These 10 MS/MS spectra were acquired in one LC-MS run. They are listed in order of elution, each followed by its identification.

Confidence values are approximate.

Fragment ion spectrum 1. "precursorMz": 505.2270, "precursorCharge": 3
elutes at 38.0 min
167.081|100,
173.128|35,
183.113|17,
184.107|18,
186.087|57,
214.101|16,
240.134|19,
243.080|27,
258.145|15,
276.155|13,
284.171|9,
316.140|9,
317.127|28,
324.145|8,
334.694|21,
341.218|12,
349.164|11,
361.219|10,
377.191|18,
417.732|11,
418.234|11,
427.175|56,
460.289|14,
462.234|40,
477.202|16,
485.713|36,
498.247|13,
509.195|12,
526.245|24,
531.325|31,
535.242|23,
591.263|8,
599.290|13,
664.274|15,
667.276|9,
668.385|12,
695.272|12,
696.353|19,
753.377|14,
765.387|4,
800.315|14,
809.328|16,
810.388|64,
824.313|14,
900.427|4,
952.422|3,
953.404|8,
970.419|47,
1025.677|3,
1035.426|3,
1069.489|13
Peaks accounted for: y2 +EK = 276.16, y3 +W = 462.23, y4 +H = 599.29, y5 +P = 696.35, y6 +G = 753.38, y6(2+) = 377.19, y7 +G = 810.39, y8 +C[+57.0215] = 970.42, y8(2+) = 485.71, y9 +V = 1069.49, y9(2+) = 535.24, b3 +QMG = 317.13, y2-H2O = 258.15, y8-H2O = 952.42, y8-NH3 = 953.40, y8-NH3(2+) = 477.20, b2-NH3 = 243.08, b4-H2O = 427.18, b5-H2O = 526.25, b8-H2O = 800.32, b10-NH3 = 1035.43, internal-GQ = 186.09, internal-HW = 324.15, internal-GGPH = 349.16
Best match: QMGQVC[+57.0215]GGPHWEK
Estimated confidence: 99%

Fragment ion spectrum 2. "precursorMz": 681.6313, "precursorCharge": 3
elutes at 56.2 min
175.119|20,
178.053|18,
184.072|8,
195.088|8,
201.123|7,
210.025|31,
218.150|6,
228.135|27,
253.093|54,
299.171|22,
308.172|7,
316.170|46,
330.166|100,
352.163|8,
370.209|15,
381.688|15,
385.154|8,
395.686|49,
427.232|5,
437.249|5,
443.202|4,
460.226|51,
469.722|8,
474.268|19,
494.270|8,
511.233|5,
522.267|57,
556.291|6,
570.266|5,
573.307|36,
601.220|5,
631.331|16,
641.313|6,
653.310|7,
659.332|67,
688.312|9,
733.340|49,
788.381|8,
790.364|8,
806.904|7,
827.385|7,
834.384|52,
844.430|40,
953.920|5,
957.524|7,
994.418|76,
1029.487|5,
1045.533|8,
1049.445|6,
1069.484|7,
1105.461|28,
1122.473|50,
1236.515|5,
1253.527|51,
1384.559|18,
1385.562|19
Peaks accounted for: y1 +R = 175.12, y4 +GNN = 460.23, y5 +L = 573.31, y6 +C[+57.0215] = 733.34, y7 +T = 834.38, y8 +C[+57.0215] = 994.42, y9 +Q = 1122.47, y10 +M = 1253.53, y11 +M = 1384.56, b2 +HD = 253.09, b3 +V = 352.16, b5 +LG = 522.27, b6(2+) +H = 330.17, b7 +M = 790.36, b7(2+) = 395.69, y4-NH3 = 443.20, b6-H2O = 641.31, a5 = 494.27, internal-GH = 195.09, internal-LGH = 308.17, y11 iso1 = 1385.56
Best match: HDVLGHMMQC[+57.0215]TC[+57.0215]LGNNR
Estimated confidence: 99%

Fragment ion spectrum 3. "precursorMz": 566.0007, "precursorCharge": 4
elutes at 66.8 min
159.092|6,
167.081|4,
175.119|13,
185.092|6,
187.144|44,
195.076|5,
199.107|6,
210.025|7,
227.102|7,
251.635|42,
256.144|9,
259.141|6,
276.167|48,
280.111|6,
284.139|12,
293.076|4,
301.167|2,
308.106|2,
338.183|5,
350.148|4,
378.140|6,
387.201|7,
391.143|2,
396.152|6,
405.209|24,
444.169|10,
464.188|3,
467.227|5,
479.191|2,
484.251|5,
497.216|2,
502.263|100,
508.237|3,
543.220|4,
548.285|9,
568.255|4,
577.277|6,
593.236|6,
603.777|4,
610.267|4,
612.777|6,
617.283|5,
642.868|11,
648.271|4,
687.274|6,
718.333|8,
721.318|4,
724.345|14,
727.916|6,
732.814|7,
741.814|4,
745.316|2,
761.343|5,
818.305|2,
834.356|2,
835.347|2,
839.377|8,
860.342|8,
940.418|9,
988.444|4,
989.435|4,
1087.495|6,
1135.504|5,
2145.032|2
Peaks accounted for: y1 +R = 175.12, y2 +T = 276.17, y3 +E = 405.21, y4 +P = 502.26, y4(2+) = 251.64, y5 +D = 617.28, y6 +T = 718.33, b4 = 464.19, b5 +E = 593.24, b6 +K = 721.32, b9 +MPW = 1135.50, b9(2+) = 568.26, b10(2+) +C[+57.0215] = 648.27, y2-NH3 = 259.14, y3-H2O = 387.20, y4-H2O = 484.25, b2-NH3 = 195.08, b7-H2O = 834.36, b7-NH3 = 835.35, internal-PE-CO = 199.11, internal-PE = 227.10, internal-PW-CO = 256.14, internal-C[+57.0215]F-CO = 280.11, internal-PW = 284.14, internal-C[+57.0215]F = 308.11, internal-PDH = 350.15, internal-PWC[+57.0215] = 444.17, internal-PDHE = 479.19, imm. W = 159.09
Best match: NPDHEKMPWC[+57.0215]FTTDPETR
Estimated confidence: 99%
Further peaks fit a co-eluting peptide: GDSGGALFKDYDEYR [z=3] - y2 = 338.18, y3 = 467.23, y5 = 745.32, y6 = 860.34, y7 = 988.44

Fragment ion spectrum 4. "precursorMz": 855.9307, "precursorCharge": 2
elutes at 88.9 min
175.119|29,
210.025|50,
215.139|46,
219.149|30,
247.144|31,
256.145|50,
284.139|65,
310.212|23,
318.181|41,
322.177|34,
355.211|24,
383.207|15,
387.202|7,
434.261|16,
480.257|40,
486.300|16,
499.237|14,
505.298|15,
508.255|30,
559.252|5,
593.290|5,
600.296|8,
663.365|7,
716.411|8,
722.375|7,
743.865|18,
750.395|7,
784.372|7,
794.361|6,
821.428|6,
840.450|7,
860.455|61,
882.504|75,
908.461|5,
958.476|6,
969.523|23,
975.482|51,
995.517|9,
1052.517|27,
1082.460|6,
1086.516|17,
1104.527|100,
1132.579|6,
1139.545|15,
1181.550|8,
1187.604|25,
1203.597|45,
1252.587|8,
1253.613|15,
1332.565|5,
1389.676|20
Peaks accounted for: y1 +R = 175.12, y6 = 716.41, y8 +GS = 860.46, y9 +D = 975.48, y10 +E = 1104.53, y11 +V = 1203.60, y12 +W = 1389.68, y13(2+) +P = 743.87, b3 +[-17.0265]-QLP = 322.18, b4 +W = 508.26, y10-H2O = 1086.52, a4 = 480.26, internal-PWV = 383.21
Best match: [-17.0265]-QLPWVEDGSNAEVKR
Estimated confidence: 90%
Further peaks fit a co-eluting peptide: LTLEAEGSSASSAATVSK [z=2] - b2 = 215.14, y4 = 434.26, y5 = 505.30, y7 = 663.37, y8 = 750.40, y12 = 1052.52

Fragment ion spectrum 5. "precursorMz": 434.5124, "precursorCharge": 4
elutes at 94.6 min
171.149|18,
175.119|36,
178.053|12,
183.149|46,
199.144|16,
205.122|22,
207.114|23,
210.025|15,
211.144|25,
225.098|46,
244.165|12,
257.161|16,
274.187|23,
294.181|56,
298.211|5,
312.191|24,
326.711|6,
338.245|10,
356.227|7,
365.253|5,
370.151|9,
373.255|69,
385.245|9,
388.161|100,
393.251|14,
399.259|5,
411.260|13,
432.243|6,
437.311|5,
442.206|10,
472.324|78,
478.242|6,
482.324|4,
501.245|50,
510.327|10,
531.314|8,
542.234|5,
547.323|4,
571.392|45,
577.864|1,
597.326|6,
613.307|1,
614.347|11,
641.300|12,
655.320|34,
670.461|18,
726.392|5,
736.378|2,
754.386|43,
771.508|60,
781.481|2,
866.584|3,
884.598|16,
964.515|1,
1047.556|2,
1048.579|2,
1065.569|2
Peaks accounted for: y1 +R = 175.12, y2 +V = 274.19, y3 +V = 373.26, y4 +V = 472.32, y5 +V = 571.39, y6 +V = 670.46, y7 +T = 771.51, y8 +L = 884.60, b2 +SH = 225.10, b3 +Y = 388.16, b4 +I = 501.25, b6 +PG = 655.32, b7 +V = 754.39, b10 +PLT = 1065.57, y2-NH3 = 257.16, y3-NH3 = 356.23, y8-H2O = 866.58, y9-H2O(2+) = 482.32, b3-H2O = 370.15, b7-H2O = 736.38, b10-H2O = 1047.56, a7 = 726.39, internal-VV-CO = 171.15, internal-IP-CO = 183.15, internal-VV = 199.14, internal-IP = 211.14, internal-PLT-H2O = 294.18, internal-VVV = 298.21, internal-PLT = 312.19, internal-TVVV = 399.26, internal-VPLT = 411.26, internal-PLTVV = 510.33
Best match: SHYIPGVPLTVVVVVR
Estimated confidence: 99%

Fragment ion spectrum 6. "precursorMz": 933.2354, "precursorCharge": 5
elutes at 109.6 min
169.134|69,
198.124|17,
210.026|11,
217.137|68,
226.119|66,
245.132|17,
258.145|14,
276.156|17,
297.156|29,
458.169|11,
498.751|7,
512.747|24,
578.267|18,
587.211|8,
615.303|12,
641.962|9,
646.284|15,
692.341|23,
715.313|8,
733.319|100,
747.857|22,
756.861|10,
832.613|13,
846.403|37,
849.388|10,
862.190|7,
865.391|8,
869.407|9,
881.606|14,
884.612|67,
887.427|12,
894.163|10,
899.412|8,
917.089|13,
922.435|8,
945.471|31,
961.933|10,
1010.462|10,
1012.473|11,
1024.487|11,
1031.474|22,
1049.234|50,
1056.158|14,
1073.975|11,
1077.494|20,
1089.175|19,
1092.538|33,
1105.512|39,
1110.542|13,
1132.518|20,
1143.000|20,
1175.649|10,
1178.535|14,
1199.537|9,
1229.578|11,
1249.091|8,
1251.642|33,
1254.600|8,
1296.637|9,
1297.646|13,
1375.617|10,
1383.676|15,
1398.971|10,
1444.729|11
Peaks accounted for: y2 +EK = 276.16, y6 = 733.32, y7 +L = 846.40, y8 +V = 945.47, y9 +F = 1092.54, y10(2+) +H = 615.30, y12 +PG = 1383.68, y12(2+) = 692.34, y13(2+) +E = 756.86, y18(2+) = 1073.98, b2 +IM = 245.13, b26(3+) = 1012.47, y2-H2O = 258.15, y6-H2O = 715.31, y13-H2O(2+) = 747.86, b15-NH3(2+) = 849.39, b16-H2O(2+) = 899.41, a2 = 217.14, internal-PQA = 297.16, internal-PC[+57.0215]AE = 458.17, internal-PC[+57.0215]AEE = 587.21, internal-PQASFD = 646.28
Best match: IMPQASFDQLHMVSETVHDVLHAC[+57.0215]C[+57.0215]KDEPGHFVLPC[+57.0215]AEEK
Estimated confidence: 90%

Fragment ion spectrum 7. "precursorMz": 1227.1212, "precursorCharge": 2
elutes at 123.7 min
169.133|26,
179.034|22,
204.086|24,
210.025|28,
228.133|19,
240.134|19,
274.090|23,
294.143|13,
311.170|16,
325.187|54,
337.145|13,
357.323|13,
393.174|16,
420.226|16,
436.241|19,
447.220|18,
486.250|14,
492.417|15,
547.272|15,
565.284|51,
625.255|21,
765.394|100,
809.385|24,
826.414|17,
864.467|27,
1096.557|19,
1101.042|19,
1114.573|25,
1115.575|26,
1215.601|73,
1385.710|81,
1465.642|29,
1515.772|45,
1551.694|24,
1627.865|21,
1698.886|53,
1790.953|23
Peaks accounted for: y4 = 436.24, y5 +E = 565.28, y7 +SL = 765.39, y8 +V = 864.47, y10 +SY = 1114.57, y11 +T = 1215.60, y13 +GL = 1385.71, y15 +LE = 1627.87, y16 +A = 1698.89, b8 = 826.41, y5-H2O = 547.27, y10-H2O = 1096.56, b6-NH3 = 625.26, b8-NH3 = 809.39, internal-NI = 228.13, y10 iso1 = 1115.58
Best match: GNIDQNLALEGLTSYVSLETSTK
Estimated confidence: 90%

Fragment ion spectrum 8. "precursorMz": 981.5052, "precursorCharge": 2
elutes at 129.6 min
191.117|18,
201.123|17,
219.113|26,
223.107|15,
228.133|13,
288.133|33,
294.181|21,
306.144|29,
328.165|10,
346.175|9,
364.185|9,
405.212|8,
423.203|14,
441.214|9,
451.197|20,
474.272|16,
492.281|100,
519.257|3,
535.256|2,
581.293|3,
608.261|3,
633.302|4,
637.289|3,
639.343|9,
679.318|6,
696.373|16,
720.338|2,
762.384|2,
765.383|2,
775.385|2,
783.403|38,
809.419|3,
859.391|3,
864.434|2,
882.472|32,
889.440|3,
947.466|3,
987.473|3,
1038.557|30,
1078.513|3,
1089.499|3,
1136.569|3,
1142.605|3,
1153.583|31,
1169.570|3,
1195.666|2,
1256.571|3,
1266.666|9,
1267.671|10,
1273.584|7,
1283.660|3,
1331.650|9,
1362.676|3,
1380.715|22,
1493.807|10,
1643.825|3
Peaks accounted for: y2 +FK = 294.18, y4 +PT = 492.28, y5 +F = 639.34, y6 +G = 696.37, y7 +S = 783.40, y8 +V = 882.47, y10 +GV = 1038.56, y11 +D = 1153.58, y12 +L = 1266.67, y13 +N = 1380.72, y14 +I = 1493.81, b2 +AF = 219.11, b3 +S = 306.14, b7 = 809.42, y4-H2O = 474.27, y11-NH3 = 1136.57, b3-H2O = 288.13, b4-H2O = 451.20, a2 = 191.12, internal-IN = 228.13, internal-FPT-H2O = 328.17, internal-FPT = 346.18, internal-SYI = 364.19, y12 iso1 = 1267.67
Best match: AFSYINLDGVVSGFPTFK
Estimated confidence: 99%

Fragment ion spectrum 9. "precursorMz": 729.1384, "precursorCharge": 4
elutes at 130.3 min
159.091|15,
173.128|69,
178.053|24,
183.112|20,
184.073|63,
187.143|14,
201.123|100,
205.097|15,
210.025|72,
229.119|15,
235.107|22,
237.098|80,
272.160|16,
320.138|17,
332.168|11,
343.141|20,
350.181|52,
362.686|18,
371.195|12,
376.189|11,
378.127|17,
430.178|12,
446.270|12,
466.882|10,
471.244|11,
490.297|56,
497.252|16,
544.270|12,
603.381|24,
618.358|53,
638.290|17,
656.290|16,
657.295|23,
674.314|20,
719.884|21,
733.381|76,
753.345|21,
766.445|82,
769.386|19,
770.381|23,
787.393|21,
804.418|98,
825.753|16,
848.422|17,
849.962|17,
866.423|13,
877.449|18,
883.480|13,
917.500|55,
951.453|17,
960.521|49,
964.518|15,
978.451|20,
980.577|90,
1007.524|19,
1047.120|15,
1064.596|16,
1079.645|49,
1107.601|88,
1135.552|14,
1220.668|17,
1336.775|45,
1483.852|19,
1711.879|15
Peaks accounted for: y5 = 490.30, y6 +L = 603.38, y7 +Y = 766.45, y9 +TL = 980.58, y10 +V = 1079.65, y13 +GSL = 1336.78, y13(3+) = 446.27, y14 +F = 1483.85, y16(2+) +NT = 849.96, y19(2+) +SPM = 1007.52, b6 = 674.31, b7 +L = 787.39, b6-H2O = 656.29, b7-H2O = 769.39, internal-PMN = 343.14, internal-SPMN = 430.18
Best match: QKDSNTLLSPMNTFGSLVTLYLGASKK
Estimated confidence: 90%

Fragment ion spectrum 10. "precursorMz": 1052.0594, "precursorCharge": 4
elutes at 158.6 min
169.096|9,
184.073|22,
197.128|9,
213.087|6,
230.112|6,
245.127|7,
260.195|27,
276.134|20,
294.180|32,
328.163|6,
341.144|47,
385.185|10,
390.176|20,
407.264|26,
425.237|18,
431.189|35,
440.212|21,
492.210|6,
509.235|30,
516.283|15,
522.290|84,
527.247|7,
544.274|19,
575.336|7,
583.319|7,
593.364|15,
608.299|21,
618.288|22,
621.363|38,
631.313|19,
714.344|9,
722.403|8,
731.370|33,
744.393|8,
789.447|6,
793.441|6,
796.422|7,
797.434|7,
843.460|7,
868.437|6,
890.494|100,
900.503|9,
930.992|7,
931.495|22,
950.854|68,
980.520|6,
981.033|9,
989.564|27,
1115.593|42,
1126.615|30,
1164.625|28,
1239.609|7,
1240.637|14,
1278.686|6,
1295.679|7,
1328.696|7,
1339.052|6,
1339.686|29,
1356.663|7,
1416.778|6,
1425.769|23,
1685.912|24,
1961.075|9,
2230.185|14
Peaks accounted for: y2 +LK = 260.20, y5 +SID = 575.34, y6 +F = 722.40, y7 +A = 793.44, y8 +P = 890.49, y9 +V = 989.56, y10 +H = 1126.62, y15 = 1685.91, y15(2+) = 843.46, y21(2+) = 1164.63, y23(2+) +ID = 1278.69, b2 +FQ = 276.13, b3 +N = 390.18, b5 +ID = 618.29, b6 +L = 731.37, b12 = 1356.66, b6-NH3 = 714.34, b11-H2O = 1239.61, internal-VPP = 294.18, internal-PDQ = 341.14, internal-PPVI = 407.26, internal-PVID = 425.24, internal-PAFD = 431.19, internal-PDQV = 440.21, internal-PAFSI = 516.28, internal-PPVID = 522.29, internal-PDQVS = 527.25, internal-PAFDL = 544.27
Best match: FQNIDLPDQVSVPPVIDVPAFDLPFTTLHVPAFSIDLK
Estimated confidence: 90%

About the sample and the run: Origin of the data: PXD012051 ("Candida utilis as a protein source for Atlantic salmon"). Sample from Salmo salar. Sample details: material: blood plasma. For digestion, trypsin was used. Run on Q Exactive.